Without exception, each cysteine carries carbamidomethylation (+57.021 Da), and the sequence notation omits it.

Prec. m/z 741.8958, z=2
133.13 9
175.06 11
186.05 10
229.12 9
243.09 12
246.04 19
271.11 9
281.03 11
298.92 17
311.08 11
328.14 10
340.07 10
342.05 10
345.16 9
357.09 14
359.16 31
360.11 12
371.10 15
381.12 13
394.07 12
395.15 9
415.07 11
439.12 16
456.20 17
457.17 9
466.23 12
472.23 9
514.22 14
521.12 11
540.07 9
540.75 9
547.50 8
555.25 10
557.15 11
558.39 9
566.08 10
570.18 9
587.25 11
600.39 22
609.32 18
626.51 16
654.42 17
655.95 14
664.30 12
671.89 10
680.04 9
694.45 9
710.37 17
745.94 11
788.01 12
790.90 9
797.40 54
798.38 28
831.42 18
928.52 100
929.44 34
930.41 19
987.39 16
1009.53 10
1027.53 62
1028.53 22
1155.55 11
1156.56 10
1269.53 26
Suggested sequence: VNGGQVMSTHIIAR - 0.99
Modifications: none
Chemical formula: C62H107N21O19S
Calculated mass: 1481.7773 Da
Mass error: -0.2 ppm
Matched intensity: 56%
Cleavages seen: 12 of 13
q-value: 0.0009
Taxon: Trichodesmium erythraeum
Order not shown by the fragments: V1-N2
Fragment matches:
y8	928.52
y9	1027.53
y7	797.40
y8 iso1	929.44
y3	359.16
y7 iso1	798.38
y12	1269.53
y9 iso1	1028.53
y2	246.04
y5	609.32
y6	710.37
b5	456.20
b5-17	439.12
y9^2	514.22
a3	243.09
b4-17	311.08
y10	1155.55
y1	175.06
a2	186.05
y10 iso1	1156.56
y9-18	1009.53
b4	328.14
b6	555.25
y2-17	229.12
b3	271.11
y4	472.23

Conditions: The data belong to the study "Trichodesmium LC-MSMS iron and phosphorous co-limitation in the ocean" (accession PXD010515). Organism(s): Trichodesmium erythraeum IMS101. Conditions of this sample: strain: IMS101. The peptides result from digestion with trypsin. The mass spectrometer was Orbitrap Fusion. MS2 resolution: low (0.5 m/z tolerance).